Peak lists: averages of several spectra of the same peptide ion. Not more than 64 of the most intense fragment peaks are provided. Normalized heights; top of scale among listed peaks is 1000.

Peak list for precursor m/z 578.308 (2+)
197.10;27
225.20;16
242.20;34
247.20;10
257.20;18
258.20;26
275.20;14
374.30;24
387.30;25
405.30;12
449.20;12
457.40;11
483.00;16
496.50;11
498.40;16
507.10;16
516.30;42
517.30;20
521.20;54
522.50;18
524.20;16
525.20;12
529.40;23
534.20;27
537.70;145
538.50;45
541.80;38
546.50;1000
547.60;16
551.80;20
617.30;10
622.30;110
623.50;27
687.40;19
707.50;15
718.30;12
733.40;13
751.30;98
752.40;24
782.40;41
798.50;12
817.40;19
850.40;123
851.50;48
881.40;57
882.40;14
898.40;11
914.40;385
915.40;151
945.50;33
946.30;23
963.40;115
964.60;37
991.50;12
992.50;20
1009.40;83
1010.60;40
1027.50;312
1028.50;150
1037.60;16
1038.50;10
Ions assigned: 374.30: y3, 521.20: y4, 622.30: y5, 751.30: y6, 914.40: y7, 1027.50: y8, 242.20: b2, 534.20: b4, 782.40: b6, 881.40: b7, 1009.40: b8, 258.20: y2-NH3, 387.30: b3-H2O, 516.30: b4-H2O, 992.50: b8-NH3, 752.40: y6 M+1, 882.40: b7 M+1, 915.40: y7 M+1, 1010.60: b8 M+1, 1028.50: y8 M+1
Peptide: KLYETM(ox)VQK - 99%
Modifications: oxidation on M6; Monoisotopic mass: 1154.6005 Da; Intensity explained: 45%; Cleavages seen: 8 of 8; Protein's organism: Schizosaccharomyces pombe

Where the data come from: The analysed material came from Schizosaccharomyces pombe. Precursor fragmentation: CID. Expect fragment mass errors of up to 0.5 m/z.